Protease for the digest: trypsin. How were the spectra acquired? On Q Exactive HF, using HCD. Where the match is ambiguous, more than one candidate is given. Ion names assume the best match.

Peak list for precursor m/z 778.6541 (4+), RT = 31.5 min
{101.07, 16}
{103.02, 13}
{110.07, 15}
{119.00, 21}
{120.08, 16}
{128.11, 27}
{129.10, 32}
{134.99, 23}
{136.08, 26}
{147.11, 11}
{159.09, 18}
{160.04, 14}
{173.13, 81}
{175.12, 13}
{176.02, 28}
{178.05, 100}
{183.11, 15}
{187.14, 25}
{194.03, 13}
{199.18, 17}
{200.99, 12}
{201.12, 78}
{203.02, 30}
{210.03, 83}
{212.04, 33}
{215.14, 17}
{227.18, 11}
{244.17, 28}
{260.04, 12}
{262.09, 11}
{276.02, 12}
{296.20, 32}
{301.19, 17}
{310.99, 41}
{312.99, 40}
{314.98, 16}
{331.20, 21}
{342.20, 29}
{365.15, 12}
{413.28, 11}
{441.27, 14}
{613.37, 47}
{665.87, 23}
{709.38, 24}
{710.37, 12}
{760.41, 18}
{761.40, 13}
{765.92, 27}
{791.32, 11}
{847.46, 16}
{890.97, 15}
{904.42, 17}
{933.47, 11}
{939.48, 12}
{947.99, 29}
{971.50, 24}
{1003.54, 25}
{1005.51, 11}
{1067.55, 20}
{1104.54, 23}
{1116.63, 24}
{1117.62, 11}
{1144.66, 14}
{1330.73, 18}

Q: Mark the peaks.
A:
a2	173.13
b2	201.12
y6	613.37
y1-H2O	129.10
b3-H2O	296.20
y16²⁺	947.99
y2	244.17
y13²⁺	765.92
imm(Y)	136.08
internal TI-CO	187.14
y12²⁺	709.38
b9-H2O	971.50
b10	1104.54
y11²⁺	665.87
y3	331.20
imm(W)	159.09
y11	1330.73
internal TI	215.14
imm(Q)	101.07
imm(F)	120.08
y14²⁺	847.46
b2-H2O	183.11
y15²⁺	890.97
y10	1144.66
y16-NH3²⁺	939.48
internal NSY	365.15
y1	147.11
y24³⁺	933.47
internal TC(cam)	262.09

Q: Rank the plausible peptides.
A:
#1 VTITC(cam)KASQDINSYLSWFQQKPGKSPK (confidence 99%)

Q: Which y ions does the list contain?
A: y1, y2, y3, y6, y10, y11, y12, y13, y14, y15, y16 and y24.

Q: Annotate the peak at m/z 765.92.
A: What appears at m/z 765.92 is y13²⁺, namely the last 13 residues (LSWFQQKPGKSPK), charge 2+.

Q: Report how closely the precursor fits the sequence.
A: With a calculated m/z of 778.6538, the error comes to +0.4 ppm.

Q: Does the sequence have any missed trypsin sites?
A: 2 left uncut: after K6 and K24.